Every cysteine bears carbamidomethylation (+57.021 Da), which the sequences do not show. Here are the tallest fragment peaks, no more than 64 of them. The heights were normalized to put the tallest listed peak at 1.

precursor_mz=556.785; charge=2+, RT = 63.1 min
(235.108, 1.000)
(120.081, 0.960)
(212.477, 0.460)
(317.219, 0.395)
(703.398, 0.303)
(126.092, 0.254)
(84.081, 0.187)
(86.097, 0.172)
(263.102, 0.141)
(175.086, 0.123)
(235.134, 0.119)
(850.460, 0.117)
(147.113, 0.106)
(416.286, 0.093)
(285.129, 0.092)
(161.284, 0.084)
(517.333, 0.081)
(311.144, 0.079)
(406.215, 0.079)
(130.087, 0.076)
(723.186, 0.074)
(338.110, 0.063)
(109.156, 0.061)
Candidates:
1) DFFDAEIKK, 40%
2) DFFGETVK[+42.0106]K, 35%
Fragment assignments, taking the likeliest candidate: 84.081 -> immonium K-NH3 | 86.097 -> immonium L/I | 120.081 -> immonium F | 130.087 -> y1-NH3 | 147.113 -> y1 | 235.108 -> a2 | 263.102 -> b2 | 517.333 -> y4 | 703.398 -> y6 | 850.460 -> y7

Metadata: Taxonomy: Mus musculus. Conditions of this sample: strain: 3T3-L1; material: differentiating adipocyte cells; extract: acetyl-lysine peptide immunoaffinity enrichment. Digestion was done with trypsin. Mass spectrometer: Q Exactive HF.